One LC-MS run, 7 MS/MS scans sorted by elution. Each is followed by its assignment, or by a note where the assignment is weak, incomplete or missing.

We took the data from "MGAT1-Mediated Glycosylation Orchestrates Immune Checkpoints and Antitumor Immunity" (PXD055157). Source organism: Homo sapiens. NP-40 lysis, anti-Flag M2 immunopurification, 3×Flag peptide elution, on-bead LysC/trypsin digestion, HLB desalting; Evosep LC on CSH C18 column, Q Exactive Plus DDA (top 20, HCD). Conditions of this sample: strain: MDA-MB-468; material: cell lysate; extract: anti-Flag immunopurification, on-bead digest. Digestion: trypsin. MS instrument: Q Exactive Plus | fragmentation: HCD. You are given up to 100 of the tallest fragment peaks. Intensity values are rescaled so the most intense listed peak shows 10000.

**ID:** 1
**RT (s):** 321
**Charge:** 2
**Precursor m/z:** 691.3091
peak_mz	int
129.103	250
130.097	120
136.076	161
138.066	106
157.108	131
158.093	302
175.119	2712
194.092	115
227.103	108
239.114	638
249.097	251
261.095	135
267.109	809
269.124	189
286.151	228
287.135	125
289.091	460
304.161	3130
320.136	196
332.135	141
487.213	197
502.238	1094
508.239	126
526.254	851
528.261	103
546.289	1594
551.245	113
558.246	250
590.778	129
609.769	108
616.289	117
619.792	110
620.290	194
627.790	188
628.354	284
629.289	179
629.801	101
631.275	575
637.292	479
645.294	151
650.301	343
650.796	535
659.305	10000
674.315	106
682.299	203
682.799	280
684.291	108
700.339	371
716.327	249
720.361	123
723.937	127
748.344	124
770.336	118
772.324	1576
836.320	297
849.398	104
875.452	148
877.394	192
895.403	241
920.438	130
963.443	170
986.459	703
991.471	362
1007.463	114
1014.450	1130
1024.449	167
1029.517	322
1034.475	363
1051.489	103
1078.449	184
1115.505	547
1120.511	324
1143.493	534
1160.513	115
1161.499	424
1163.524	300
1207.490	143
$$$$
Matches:
* HEAM(ox)ITDLEER + a sodium ion in place of a proton (+21.982 Da) (site open) (40%)
* another sequence or form (60%)
Ions assigned: 175.12 y1; 304.16 y2; 546.29 y4; 1115.51 y9; 267.11 b2; 836.32 b7; 1078.45 b9; 1207.49 b10; 157.11 y1-H2O; 158.09 y1-NH3; 286.15 y2-H2O; 287.14 y2-NH3; 249.10 b2-H2O; 320.14 b3-H2O; 772.32 b7-CH4SO; 1014.45 b9-CH4SO; 1143.49 b10-CH4SO; 239.11 a2; 659.31 precursor-CH4SO++; 682.30 precursor-H2O++; 682.80 precursor-H2O++ 13C

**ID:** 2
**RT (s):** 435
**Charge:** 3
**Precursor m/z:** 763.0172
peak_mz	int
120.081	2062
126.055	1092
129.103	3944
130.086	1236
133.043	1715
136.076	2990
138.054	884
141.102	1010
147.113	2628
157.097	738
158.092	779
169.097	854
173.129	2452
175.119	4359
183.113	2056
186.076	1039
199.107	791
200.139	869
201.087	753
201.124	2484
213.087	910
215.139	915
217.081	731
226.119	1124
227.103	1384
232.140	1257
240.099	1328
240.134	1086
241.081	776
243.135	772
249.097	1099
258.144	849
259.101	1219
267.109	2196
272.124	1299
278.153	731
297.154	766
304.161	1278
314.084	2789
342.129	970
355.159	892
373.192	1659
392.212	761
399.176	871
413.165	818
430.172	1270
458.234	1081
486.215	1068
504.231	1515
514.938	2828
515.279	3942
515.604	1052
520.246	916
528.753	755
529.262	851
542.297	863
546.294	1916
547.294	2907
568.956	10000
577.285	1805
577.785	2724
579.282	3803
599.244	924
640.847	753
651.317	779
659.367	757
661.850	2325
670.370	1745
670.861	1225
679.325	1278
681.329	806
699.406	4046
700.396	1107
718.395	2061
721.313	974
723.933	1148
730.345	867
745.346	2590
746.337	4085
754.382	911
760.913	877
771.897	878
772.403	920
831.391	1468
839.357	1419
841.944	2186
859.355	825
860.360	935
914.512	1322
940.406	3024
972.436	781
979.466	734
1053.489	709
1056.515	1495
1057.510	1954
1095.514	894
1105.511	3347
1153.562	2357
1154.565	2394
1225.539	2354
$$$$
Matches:
* NFHSMQNLC(cam)PPQTNGTPEGR as its M+2 isotope (99%)
Calculated mass: 2284.0113 Da
Backbone bonds with an ion: 11 of 19
Taxon: Homo sapiens
Ions assigned: 175.12 y1; 232.14 y2; 458.23 y4; 730.35 y7; 831.39 y8; 1056.52 y10; 528.75 y10++; 1153.56 y11; 577.29 y11++; 399.18 b3; 486.22 b4; 859.36 b7; 430.17 b7++; 972.44 b8; 158.09 y1-NH3; 520.25 y10-NH3++; 599.24 b5-H2O; 120.08 imm F; 133.04 imm C(cam); 577.79 y11++ 13C; 860.36 b7 13C; 1057.51 y10 13C; 1154.57 y11 13C

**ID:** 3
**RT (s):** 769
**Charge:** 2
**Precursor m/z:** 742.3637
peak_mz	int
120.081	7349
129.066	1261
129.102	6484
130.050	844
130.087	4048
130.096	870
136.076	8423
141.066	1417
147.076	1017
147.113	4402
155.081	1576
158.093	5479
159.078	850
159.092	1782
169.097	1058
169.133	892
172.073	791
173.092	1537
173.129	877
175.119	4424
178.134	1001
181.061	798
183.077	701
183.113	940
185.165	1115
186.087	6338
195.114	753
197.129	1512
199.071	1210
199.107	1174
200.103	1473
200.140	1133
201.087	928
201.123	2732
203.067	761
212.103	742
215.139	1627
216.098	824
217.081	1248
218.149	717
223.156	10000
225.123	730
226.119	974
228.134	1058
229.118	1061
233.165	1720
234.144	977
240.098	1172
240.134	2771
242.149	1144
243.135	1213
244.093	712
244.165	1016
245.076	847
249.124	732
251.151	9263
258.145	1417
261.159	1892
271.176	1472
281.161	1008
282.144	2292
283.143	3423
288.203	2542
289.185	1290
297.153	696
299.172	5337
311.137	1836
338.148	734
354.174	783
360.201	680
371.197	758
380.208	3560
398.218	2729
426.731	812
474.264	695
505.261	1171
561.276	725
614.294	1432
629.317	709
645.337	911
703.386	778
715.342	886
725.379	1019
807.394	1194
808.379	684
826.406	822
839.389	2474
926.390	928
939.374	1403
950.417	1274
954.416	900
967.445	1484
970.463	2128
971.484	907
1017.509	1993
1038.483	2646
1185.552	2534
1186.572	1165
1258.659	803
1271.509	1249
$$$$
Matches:
* NALFAQGNYSEAAK (99%)
Calculated mass: 1482.7103 Da
Backbone bonds with an ion: 9 of 13
Taxon: Homo sapiens
Ions assigned: 147.11 y1; 218.15 y2; 289.19 y3; 505.26 y5; 839.39 y8; 967.45 y9; 1038.48 y10; 1185.55 y11; 186.09 b2; 299.17 b3; 645.34 b6; 129.10 y1-H2O; 130.09 y1-NH3; 200.14 y2-H2O; 201.12 y2-NH3; 950.42 y9-NH3; 281.16 b3-H2O; 282.14 b3-NH3; 158.09 a2; 271.18 a3; 120.08 imm F; 136.08 imm Y

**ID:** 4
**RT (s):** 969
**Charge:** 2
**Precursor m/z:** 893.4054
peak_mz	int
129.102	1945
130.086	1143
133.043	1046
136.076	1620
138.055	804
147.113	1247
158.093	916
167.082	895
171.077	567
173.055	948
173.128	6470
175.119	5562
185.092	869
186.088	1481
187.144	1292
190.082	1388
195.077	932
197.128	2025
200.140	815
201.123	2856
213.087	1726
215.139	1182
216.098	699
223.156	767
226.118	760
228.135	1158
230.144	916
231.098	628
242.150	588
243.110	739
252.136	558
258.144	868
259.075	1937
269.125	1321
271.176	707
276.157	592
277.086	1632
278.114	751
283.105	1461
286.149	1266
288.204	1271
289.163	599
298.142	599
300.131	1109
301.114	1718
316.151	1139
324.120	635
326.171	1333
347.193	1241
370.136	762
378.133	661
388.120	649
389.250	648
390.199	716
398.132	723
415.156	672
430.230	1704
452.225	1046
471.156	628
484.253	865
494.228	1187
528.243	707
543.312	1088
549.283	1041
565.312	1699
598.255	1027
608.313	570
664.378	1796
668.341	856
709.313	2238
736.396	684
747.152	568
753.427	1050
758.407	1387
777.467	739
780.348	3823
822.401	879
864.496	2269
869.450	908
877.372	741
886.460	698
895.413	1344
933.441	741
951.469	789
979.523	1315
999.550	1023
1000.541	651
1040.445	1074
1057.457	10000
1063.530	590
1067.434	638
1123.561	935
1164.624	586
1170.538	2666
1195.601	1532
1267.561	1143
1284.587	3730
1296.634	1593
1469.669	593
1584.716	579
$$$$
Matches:
* NNC(cam)TTSEDSLVLYNR (99%)
Calculated mass: 1784.7999 Da
Backbone bonds with an ion: 10 of 14
Taxon: Homo sapiens
Ions assigned: 175.12 y1; 289.16 y2; 452.23 y3; 565.31 y4; 664.38 y5; 777.47 y6; 864.50 y7; 979.52 y8; 1195.60 y10; 1296.63 y11; 158.09 y1-NH3; 133.04 imm C(cam); 136.08 imm Y

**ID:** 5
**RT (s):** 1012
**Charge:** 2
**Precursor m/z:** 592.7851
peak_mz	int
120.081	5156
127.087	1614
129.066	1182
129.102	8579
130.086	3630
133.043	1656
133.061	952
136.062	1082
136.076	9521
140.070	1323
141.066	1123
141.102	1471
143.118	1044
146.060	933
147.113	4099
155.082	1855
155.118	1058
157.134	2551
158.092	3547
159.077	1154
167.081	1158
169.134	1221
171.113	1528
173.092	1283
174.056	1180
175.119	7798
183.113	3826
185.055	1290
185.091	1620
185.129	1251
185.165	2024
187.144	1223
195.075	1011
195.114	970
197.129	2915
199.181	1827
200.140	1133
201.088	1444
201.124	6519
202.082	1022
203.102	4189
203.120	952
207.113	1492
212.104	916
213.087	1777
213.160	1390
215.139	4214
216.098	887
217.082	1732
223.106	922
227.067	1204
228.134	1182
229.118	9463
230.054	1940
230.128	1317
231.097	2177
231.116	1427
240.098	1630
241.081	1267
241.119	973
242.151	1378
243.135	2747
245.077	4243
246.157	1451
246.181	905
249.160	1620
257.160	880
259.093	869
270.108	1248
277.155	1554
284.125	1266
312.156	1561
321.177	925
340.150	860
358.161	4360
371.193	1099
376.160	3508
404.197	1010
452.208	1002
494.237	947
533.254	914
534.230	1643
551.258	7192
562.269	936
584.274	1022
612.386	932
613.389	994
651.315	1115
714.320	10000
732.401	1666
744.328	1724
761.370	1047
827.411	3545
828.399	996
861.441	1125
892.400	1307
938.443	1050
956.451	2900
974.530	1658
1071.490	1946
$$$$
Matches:
* LDELYGTW(diox)R (90%)
Calculated mass: 1183.5510 Da
Backbone bonds with an ion: 7 of 8
Taxon: Homo sapiens
Ions assigned: 175.12 y1; 494.24 y3; 551.26 y4; 714.32 y5; 827.41 y6; 956.45 y7; 1071.49 y8; 229.12 b2; 358.16 b3; 158.09 y1-NH3; 376.16 y2-NH3; 533.25 y4-H2O; 534.23 y4-NH3; 938.44 y7-H2O; 340.15 b3-H2O; 201.12 a2; 584.27 precursor-NH3++; 136.08 imm Y

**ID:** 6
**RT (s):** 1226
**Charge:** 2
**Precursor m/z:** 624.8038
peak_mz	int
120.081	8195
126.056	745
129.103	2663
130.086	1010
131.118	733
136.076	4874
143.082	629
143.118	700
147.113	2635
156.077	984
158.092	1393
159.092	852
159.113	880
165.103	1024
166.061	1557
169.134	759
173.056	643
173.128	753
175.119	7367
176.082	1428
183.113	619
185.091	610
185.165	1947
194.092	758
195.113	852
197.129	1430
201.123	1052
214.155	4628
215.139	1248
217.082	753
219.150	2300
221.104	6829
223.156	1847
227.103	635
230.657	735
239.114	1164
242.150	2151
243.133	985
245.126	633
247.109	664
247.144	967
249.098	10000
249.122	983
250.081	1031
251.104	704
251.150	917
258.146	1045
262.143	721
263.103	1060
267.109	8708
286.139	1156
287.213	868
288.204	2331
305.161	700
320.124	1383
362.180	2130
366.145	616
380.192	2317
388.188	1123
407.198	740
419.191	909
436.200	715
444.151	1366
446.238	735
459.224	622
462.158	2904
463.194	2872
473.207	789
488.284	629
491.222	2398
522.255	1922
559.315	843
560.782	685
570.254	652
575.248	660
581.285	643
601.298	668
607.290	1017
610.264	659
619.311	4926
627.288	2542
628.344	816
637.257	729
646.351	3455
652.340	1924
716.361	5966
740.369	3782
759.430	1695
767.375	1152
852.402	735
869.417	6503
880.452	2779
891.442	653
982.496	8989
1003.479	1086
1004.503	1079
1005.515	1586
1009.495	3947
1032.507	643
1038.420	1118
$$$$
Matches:
* EHLELFW(diox)SR (90%)
Calculated mass: 1247.5935 Da
Backbone bonds with an ion: 5 of 8
Ions assigned: 175.12 y1; 627.29 y4; 740.37 y5; 869.42 y6; 982.50 y7; 267.11 b2; 380.19 b3; 158.09 y1-NH3; 245.13 y2-NH3; 463.19 y3-NH3; 610.26 y4-NH3; 249.10 b2-H2O; 362.18 b3-H2O; 491.22 b4-H2O; 239.11 a2; 120.08 imm F; 159.09 imm W

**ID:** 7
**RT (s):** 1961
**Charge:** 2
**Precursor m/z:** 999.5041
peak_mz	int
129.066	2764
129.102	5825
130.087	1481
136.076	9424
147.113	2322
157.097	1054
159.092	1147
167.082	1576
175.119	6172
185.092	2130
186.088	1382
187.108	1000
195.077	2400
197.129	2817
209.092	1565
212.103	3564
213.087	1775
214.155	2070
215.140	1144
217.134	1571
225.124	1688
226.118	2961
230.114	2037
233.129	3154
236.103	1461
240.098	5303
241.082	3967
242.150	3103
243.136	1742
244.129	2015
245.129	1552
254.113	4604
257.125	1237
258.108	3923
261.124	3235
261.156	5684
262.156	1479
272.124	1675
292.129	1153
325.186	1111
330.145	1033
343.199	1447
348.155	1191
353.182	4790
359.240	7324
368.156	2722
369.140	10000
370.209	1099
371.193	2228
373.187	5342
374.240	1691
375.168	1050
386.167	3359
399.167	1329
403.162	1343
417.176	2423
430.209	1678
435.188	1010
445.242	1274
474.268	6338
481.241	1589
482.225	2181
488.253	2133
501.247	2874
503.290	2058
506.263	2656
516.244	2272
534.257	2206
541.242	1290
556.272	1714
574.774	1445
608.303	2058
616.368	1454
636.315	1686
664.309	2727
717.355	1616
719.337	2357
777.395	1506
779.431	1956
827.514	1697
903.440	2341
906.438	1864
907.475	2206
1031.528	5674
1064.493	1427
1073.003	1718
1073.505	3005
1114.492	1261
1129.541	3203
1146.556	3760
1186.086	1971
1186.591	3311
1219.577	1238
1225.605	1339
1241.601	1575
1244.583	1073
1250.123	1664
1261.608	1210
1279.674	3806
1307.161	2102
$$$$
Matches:
* YPSSVGQPFQGAYLEINK (99%)
Calculated mass: 1996.9894 Da
Backbone bonds with an ion: 10 of 17
Taxon: Homo sapiens
Ions assigned: 147.11 y1; 261.16 y2; 374.24 y3; 616.37 y5; 779.43 y6; 1279.67 y11; 261.12 b2; 348.16 b3; 435.19 b4; 534.26 b5; 719.34 b7; 1219.58 b12; 129.10 y1-H2O; 130.09 y1-NH3; 244.13 y2-NH3; 330.15 b3-H2O; 417.18 b4-H2O; 516.24 b5-H2O; 1073.51 b10-H2O; 233.13 a2; 506.26 a5; 254.11 int. PSS-H2O; 257.13 int. QGA; 272.12 int. PSS; 292.13 int. GAY; 371.19 int. PSSV; 373.19 int. QPF; 430.21 int. GQPF; 501.25 int. QPFQ; 556.27 int. PSSVGQ; 664.31 int. PFQGAY; 136.08 imm Y